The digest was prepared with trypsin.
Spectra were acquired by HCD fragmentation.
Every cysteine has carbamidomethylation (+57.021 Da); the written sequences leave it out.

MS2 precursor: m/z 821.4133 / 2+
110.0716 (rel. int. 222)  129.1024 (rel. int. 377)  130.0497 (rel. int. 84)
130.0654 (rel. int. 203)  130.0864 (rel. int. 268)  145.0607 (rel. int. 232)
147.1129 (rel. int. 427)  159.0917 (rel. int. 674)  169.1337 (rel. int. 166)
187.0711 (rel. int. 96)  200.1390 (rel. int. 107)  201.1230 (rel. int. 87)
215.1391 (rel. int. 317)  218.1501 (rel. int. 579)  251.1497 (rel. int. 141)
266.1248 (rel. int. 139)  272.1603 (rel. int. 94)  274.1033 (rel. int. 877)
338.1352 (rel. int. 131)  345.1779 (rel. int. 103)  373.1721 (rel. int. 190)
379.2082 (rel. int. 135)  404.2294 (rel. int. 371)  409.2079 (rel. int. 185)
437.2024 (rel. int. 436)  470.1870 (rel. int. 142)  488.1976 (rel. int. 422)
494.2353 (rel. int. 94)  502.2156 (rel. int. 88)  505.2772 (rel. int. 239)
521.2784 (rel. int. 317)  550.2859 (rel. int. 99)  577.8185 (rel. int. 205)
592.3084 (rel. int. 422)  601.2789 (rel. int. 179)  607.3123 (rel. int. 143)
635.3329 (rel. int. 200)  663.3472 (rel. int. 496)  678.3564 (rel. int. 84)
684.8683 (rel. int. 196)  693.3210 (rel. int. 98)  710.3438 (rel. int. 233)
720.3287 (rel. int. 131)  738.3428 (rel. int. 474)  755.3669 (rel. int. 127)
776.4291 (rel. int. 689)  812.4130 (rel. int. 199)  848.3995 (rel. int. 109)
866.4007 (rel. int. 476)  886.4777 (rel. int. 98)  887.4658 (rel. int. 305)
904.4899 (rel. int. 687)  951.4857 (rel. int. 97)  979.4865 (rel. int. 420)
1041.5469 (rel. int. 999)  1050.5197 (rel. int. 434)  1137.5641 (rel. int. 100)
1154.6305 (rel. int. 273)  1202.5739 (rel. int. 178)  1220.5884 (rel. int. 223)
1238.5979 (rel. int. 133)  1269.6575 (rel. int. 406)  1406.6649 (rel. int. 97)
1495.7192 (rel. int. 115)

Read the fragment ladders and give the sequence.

Given a precursor m/z of 821.4133 and a charge of 2+, the neutral mass equals 1640.812 Da.

y ions: C-terminus first, starting mass water plus a proton (19.018):
y1 147.1129: +128.0951 = K
y2 218.1501: +71.0372 = A
y3 404.2294: +186.0793 = W
y4 505.2772: +101.0478 = T
y5 592.3084: +87.0312 = S
y6 663.3472: +71.0388 = A
y7 776.4291: +113.0819 = L/I
y8 904.4899: +128.0608 = Q
y9 1041.5469: +137.0570 = H
y10 1154.6305: +113.0836 = L/I
y11 1269.6575: +115.0270 = D
Gap between the last y ion and the whole peptide (MH+): 372.16 = a gap consistent with W + W

Here is the b series, read from the N-terminus and starting from a proton (1.007):
b2 145.0607: +144.0534 = possibly G + S
b3 274.1033: +129.0426 = E
b4 373.1721: +99.0688 = V
b5 488.1976: +115.0255 = D
b6 601.2789: +113.0813 = L/I
b7 738.3428: +137.0639 = H
b8 866.4007: +128.0579 = Q
b9 979.4865: +113.0858 = L/I
b10 1050.5197: +71.0332 = A
b11 1137.5641: +87.0444 = S
b12 1238.5979: +101.0338 = T
b14 1495.7192: +257.1213 = possibly A + W, or E + K
Delta (MH+ - H2O - last b): 128.09 = K

The steps fix <gap 144.0534>EVDLHQLASTWAK, where a mass stands for residues that they leave open. Read L as L or I.

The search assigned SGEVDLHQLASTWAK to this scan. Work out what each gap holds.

144.0534 Da is SG, whose residues add up to 144.053.
Peptide mass: 1640.816 Da (calculated).

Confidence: confident, 99%
Peaks accounted for: H immonium = 110.07 | y1-H2O = 129.10 | y1-NH3 = 130.09 | b2 = 145.06 | y1 = 147.11 | W immonium = 159.09 | int GE = 187.07 | y2-H2O = 200.14 | y2-NH3 = 201.12 | y2 = 218.15 | int LH = 251.15 | int HQ = 266.12 | int LAS = 272.16 | b3 = 274.10 | a4 = 345.18 | b4 = 373.17 | int LHQ = 379.21 | y3 = 404.23 | b5-H2O = 470.19 | b5 = 488.20 | int DLHQ = 494.24 | y4 = 505.28 | y9 2+ = 521.28 | y10 2+ = 577.82 | y5 = 592.31 | b6 = 601.28 | y11 2+ = 635.33 | y6 = 663.35 | y12 2+ = 684.87 | a7 = 710.34 | b7-H2O = 720.33 | b7 = 738.34 | y7 = 776.43 | precursor-H2O 2+ = 812.41 | b8 = 866.40 | y8-H2O = 886.48 | y8-NH3 = 887.47 | y8 = 904.49 | a9 = 951.49 | b9 = 979.49 | y9 = 1041.55 | b10 = 1050.52 | b11 = 1137.56 | y10 = 1154.63 | b12-H2O = 1220.59 | b12 = 1238.60 | y11 = 1269.66 | b13-H2O = 1406.66 | b14 = 1495.72